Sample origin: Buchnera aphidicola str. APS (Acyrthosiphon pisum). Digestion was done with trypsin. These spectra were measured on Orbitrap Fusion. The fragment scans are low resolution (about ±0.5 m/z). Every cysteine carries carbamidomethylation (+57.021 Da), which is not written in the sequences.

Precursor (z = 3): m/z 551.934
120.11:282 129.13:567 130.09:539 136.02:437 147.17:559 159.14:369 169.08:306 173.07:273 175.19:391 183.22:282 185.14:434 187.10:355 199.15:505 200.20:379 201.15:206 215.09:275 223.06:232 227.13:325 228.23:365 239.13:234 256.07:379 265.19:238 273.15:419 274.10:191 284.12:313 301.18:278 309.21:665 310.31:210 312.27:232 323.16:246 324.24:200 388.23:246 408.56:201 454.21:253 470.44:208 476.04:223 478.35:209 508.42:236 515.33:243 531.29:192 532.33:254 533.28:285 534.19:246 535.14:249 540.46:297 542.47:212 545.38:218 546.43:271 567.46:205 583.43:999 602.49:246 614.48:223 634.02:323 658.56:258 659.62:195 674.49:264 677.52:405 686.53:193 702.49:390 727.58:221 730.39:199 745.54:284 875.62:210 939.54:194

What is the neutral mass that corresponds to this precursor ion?
Using (m/z − 1.00728) × 3, the mass is 1652.780 Da.

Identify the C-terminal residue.
Lysine (K)

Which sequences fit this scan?
NWSTPEGHEIDQIK
How sure: 99%
Lower-ranked matches: none in contention

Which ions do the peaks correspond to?
mz,ion
129.13,y1-H2O
147.17,y1
159.14,imm(W)
273.15,a2
301.18,b2
388.23,y3 or b3
470.44,y8++
535.14,y9++
567.46,b10-H2O++
583.43,y10++
634.02,y11++ or b11++
677.52,y12++
745.54,y6 or b13-H2O++
939.54,y8

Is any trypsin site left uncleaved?
No missed sites.

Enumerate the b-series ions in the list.
b2.